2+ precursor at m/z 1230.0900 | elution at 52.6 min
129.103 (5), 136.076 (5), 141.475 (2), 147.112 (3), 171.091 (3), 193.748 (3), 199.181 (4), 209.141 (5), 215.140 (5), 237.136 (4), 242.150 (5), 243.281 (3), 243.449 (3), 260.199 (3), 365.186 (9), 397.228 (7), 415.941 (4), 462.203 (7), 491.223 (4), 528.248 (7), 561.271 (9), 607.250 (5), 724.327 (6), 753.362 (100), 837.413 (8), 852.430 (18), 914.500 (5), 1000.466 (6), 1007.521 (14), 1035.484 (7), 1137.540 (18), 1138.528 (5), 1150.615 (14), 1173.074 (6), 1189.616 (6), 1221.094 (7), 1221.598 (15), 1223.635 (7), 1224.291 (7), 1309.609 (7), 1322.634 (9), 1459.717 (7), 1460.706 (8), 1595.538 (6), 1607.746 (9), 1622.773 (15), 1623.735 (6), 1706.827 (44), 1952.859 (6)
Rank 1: DFAGAVYIYHGDAGGIVPQYSMK
Assignment confidence: very high, 99%
Elemental formula: C113H163N27O33S; Matched intensity: 70%; Bond coverage: 12 of 22; Protein: Integrin alpha-9 (ITGA9, Q13797); Location: 391-413; Precursor neutral mass: 2458.165 Da
Fragment annotation: y1-18 (129.103), immonium Y (136.076), y1 (147.112), y3 (365.186), b5 (462.203), y4 (528.248), b6 (561.271), b7 (724.327), y6 (753.362), b8 (837.413), y7 (852.430), b9 (1000.466), b10 (1137.540), y11 (1150.615), precursor-18(2+) (1221.094), precursor-17(2+) (1221.598), b12 (1309.609), y13 (1322.634), y14 (1459.717), b16 (1607.746), y15 (1622.773), b17 (1706.827)

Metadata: Biological source: Homo sapiens. Fragmented by HCD.